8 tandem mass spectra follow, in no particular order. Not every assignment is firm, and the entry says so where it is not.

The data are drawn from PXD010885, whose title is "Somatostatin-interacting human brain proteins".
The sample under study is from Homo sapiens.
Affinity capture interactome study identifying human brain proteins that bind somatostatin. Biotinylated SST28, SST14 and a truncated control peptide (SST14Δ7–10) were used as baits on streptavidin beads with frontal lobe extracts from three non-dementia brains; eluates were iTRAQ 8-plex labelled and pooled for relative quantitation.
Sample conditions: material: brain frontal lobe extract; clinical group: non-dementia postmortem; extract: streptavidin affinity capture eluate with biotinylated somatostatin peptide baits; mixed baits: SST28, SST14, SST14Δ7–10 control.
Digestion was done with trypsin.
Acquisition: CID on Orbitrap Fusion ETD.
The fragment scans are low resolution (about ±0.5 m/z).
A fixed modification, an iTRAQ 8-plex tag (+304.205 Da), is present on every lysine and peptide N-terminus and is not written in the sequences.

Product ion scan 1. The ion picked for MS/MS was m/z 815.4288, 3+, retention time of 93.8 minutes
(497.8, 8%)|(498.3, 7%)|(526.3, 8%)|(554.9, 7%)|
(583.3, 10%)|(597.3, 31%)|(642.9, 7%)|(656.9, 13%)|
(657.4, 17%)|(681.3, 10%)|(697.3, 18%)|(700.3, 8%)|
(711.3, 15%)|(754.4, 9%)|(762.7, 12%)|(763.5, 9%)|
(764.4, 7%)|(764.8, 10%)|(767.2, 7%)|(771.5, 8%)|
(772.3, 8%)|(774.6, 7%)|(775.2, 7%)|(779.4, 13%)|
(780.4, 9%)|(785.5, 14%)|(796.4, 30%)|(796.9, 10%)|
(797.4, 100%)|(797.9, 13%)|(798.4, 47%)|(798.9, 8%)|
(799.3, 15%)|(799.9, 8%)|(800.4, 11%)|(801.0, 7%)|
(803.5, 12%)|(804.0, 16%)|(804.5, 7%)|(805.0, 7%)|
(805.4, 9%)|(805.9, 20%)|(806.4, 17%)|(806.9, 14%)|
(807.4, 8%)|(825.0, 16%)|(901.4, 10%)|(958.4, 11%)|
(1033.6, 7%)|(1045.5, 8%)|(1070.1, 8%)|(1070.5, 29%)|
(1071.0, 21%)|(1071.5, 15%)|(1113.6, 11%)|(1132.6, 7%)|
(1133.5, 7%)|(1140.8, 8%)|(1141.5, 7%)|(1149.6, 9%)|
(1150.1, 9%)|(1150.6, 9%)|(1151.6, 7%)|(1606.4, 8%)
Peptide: KGSLGGGFSSGGFSGGSFSR 0.90
Marked peaks: 697.3 [y7] | 901.4 [y9 +GF] | 958.4 [y10 +G] | 1045.5 [y11 +S] | 1132.6 [y12 +S] | 497.8 [b4^2] | 526.3 [b5^2 +G] | 554.9 [b6^2 +G] | 583.3 [b7^2 +G] | 656.9 [b8^2 +F] | 700.3 [b9^2 +S] | 772.3 [b11^2 +SG] | 1033.6 [b5-H2O]

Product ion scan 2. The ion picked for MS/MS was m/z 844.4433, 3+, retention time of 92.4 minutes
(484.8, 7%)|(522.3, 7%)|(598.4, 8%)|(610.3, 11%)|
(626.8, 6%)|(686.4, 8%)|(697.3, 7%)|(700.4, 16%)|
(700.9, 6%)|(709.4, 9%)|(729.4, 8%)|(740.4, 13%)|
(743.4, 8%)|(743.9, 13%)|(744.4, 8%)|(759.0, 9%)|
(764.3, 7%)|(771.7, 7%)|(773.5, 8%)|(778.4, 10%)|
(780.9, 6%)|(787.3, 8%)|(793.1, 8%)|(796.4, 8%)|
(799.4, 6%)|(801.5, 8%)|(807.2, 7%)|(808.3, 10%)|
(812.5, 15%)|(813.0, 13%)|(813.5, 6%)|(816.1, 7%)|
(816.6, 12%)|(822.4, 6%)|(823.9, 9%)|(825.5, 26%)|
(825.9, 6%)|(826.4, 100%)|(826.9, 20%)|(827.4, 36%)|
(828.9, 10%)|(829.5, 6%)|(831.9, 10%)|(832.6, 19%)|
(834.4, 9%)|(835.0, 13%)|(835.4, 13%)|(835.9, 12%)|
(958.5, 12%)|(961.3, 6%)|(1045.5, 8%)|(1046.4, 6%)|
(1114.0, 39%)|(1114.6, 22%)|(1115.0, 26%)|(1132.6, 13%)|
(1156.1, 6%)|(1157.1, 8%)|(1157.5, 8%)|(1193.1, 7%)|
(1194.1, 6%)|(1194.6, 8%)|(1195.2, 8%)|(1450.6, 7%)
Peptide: SKGSLGGGFSSGGFSGGSFSR 0.99
Marked peaks: 610.3 [y6] | 958.5 [y10] | 1045.5 [y11 +S] | 1132.6 [y12 +S] | 1450.6 [y16] | 825.9 [y18^2 +SL] | 484.8 [b4^2] | 598.4 [b7^2 +LGG] | 700.4 [b9^2 +GF] | 743.9 [b10^2 +S] | 816.1 [b12^2 +SG] | 1114.6 [y12-H2O] | 778.4 [b11-H2O^2] | 835.4 [b13-H2O^2] | 1046.4 [y11 iso1]

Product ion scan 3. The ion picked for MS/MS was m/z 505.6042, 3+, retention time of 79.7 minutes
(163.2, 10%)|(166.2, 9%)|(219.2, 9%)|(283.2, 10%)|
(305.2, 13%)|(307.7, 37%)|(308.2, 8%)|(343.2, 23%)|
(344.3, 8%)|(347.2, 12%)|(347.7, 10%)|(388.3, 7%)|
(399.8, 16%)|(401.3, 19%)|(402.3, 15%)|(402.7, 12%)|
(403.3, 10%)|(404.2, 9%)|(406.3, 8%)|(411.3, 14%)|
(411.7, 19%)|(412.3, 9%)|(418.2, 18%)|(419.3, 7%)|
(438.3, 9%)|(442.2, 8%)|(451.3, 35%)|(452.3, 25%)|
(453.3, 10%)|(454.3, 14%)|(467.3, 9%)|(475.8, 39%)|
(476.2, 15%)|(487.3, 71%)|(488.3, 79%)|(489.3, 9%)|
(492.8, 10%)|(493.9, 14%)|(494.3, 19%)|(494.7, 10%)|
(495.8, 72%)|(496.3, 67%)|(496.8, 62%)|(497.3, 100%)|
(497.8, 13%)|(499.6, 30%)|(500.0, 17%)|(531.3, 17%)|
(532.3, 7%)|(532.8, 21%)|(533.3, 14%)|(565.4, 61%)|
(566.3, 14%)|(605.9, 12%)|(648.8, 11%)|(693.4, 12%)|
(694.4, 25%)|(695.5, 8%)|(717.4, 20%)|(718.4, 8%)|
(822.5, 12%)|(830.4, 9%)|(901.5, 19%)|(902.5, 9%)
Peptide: HGN[Deamidated]ALWLNER 0.95
Marked peaks: 418.2 [y3 +NER] | 531.3 [y4 +L] | 717.4 [y5 +W] | 830.4 [y6 +L] | 901.5 [y7 +A] | 451.3 [y7^2] | 442.2 [b1 +H] | 307.7 [b3^2 +GN[Deamidated]] | 343.2 [b4^2 +A] | 399.8 [b5^2 +L] | 492.8 [b6^2 +W] | 532.3 [y4 iso1] | 718.4 [y5 iso1] | 902.5 [y7 iso1]

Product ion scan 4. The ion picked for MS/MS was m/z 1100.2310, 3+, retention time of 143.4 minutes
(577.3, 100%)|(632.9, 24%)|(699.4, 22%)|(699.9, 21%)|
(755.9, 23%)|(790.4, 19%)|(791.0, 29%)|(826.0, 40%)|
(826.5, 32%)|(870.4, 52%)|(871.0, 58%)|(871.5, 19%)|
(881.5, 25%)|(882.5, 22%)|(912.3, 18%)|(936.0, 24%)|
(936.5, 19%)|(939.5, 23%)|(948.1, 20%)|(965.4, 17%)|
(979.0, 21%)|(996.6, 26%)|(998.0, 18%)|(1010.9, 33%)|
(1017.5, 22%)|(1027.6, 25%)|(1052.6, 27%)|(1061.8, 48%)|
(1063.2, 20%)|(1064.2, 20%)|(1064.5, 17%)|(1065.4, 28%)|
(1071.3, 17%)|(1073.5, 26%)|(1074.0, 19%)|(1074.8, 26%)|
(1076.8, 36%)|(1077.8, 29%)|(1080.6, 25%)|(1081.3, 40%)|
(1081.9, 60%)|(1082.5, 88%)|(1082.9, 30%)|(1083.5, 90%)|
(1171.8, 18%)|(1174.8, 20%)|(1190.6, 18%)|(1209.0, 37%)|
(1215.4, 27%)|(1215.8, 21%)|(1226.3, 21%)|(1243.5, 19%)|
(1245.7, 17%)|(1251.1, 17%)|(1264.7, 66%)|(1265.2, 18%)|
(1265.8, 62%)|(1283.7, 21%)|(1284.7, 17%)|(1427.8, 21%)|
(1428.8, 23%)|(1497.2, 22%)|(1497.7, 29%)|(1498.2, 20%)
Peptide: HGEEVTPEDVLSAAMYPDVFAHFK via the M+1 peak 0.80
Marked peaks: 1052.6 [y6] | 1264.7 [y8 +PD] | 632.9 [y8^2] | 1427.8 [y9 +Y] | 1428.8 [y23^2] | 699.4 [b10^2] | 755.9 [b11^2 +L] | 870.4 [b14^2 +SAA] | 936.0 [b15^2 +M] | 1017.5 [b16^2 +Y] | 939.5 [b6-H2O] | 790.4 [b12-H2O^2] | 826.0 [b13-H2O^2]

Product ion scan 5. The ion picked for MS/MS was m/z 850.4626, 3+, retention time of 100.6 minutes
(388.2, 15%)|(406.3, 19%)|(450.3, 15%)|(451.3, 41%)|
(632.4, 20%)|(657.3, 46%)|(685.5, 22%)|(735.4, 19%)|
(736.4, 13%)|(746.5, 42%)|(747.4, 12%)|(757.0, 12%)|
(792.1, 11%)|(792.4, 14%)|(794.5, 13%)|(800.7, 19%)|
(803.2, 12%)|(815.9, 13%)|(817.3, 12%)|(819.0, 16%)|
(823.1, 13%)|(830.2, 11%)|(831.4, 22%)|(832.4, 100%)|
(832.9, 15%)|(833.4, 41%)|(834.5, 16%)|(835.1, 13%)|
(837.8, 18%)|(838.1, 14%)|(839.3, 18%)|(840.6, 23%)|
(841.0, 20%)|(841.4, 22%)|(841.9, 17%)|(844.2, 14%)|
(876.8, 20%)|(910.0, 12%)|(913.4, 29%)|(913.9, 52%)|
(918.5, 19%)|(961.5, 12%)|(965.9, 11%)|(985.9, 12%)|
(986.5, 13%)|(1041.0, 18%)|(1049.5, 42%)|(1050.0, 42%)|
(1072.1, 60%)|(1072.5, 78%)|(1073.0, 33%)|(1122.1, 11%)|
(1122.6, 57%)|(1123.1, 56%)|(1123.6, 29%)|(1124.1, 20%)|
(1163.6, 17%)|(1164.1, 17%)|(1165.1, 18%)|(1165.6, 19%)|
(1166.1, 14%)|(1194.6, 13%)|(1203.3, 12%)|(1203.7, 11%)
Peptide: TPEVDDEALEKFDK via the M+1 peak 0.35
Marked peaks: 451.3 [y1 +K] | 794.5 [y8^2] | 1072.5 [y13^2] | 406.3 [b1 +T] | 632.4 [b3 +PE] | 961.5 [b6 +VDD] | 918.5 [b11^2] | 1049.5 [b13^2 +FD]

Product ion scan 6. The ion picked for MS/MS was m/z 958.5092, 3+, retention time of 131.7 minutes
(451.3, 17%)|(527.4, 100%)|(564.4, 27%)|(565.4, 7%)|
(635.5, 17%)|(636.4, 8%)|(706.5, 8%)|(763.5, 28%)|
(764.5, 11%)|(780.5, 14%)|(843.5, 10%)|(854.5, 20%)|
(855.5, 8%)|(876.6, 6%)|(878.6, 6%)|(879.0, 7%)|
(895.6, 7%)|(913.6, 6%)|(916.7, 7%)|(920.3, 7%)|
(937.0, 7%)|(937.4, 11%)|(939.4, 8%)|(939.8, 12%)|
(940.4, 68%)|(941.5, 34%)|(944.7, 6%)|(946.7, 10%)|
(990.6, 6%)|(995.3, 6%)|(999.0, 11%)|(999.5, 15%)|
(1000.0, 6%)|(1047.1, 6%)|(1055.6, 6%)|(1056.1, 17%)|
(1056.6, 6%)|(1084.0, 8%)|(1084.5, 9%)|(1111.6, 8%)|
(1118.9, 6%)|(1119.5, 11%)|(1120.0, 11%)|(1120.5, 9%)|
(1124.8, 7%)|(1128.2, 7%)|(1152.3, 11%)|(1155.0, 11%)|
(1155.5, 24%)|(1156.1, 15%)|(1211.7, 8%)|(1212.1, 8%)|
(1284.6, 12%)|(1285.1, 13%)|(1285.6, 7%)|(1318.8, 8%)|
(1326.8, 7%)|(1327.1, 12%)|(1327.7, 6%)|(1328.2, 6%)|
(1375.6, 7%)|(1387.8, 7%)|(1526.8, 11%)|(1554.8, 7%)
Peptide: AFSAVDTDGN[Deamidated]GTINAQELGAALK via the M+1 peak 0.80
Marked peaks: 451.3 [y1 +K] | 564.4 [y2 +L] | 635.5 [y3 +A] | 706.5 [y4 +A] | 763.5 [y5 +G] | 876.6 [y6 +L] | 1318.8 [y10] | 939.4 [y16^2] | 780.5 [b5] | 895.6 [b6 +D] | 1111.6 [b8 +TD] | 1554.8 [b13] | 999.0 [b17^2] | 1055.6 [b18^2 +L] | 1084.5 [b19^2 +G] | 1119.5 [b20^2 +A] | 1155.5 [b21^2 +A] | 1211.7 [b22^2 +L] | 565.4 [y2 iso1] | 636.4 [y3 iso1] | 764.5 [y5 iso1]

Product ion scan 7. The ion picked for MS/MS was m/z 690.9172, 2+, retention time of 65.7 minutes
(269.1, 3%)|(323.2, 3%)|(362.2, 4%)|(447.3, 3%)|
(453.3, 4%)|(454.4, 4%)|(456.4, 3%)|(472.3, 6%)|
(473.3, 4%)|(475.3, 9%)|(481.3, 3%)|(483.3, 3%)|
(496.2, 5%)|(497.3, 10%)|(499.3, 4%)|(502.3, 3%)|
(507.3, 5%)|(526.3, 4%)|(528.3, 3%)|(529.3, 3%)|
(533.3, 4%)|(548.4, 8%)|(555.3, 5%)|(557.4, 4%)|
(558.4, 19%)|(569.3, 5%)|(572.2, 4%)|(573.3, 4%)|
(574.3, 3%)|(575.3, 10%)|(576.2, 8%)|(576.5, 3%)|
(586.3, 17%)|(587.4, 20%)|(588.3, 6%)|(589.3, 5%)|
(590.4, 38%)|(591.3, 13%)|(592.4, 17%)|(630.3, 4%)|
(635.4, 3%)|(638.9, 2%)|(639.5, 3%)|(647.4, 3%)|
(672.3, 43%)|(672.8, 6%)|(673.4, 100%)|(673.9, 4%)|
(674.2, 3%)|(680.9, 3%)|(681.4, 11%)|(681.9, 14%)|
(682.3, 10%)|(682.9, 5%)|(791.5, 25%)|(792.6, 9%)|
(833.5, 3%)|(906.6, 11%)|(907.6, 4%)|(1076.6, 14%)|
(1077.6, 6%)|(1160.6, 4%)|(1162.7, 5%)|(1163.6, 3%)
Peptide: GIN[Deamidated]GVSPK 0.98
Marked peaks: 548.4 [y2 +PK] | 635.4 [y3 +S] | 791.5 [y5 +GV] | 906.6 [y6 +N[Deamidated]] | 362.2 [b1 +G] | 475.3 [b2 +I] | 590.4 [b3 +N[Deamidated]] | 647.4 [b4 +G] | 833.5 [b6 +VS] | 573.3 [b3-NH3] | 630.3 [b4-NH3] | 447.3 [a2] | 681.9 [p-H2O^2] | 591.3 [b3 iso1] | 792.6 [y5 iso1] | 907.6 [y6 iso1]

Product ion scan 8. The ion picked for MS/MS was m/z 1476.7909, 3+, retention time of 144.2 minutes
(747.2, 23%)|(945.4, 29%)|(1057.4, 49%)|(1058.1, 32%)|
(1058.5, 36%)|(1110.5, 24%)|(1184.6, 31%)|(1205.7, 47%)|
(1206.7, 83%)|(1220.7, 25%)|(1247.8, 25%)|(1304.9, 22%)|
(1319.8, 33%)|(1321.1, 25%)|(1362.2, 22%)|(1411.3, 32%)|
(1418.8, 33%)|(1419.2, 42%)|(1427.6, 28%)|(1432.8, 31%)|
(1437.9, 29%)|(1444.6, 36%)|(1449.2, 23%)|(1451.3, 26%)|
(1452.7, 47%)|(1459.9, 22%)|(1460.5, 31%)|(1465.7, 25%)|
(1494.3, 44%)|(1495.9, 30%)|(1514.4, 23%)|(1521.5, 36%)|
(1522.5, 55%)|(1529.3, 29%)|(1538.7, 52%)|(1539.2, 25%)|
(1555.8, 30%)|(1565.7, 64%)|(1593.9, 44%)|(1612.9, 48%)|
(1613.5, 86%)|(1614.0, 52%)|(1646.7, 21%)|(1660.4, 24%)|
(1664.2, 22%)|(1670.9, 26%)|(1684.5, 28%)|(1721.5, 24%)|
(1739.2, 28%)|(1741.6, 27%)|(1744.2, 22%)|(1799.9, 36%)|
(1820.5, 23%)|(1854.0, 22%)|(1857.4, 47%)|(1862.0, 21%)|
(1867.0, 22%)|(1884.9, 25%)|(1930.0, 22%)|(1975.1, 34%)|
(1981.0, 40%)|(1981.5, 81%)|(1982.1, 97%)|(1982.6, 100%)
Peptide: YPSYGLNYYQQKPVALINNQFLPYPYYAK 0.80
Marked peaks: 945.4 [y5] | 1205.7 [y7 +PY] | 1465.7 [y9 +FL] | 1593.9 [y10 +Q] | 1981.5 [y28^2] | 1321.1 [y28^3] | 1057.4 [b12^2] | 1247.8 [b16^2] | 1418.8 [b19^2 +INN] | 1555.8 [b21^2 +QF]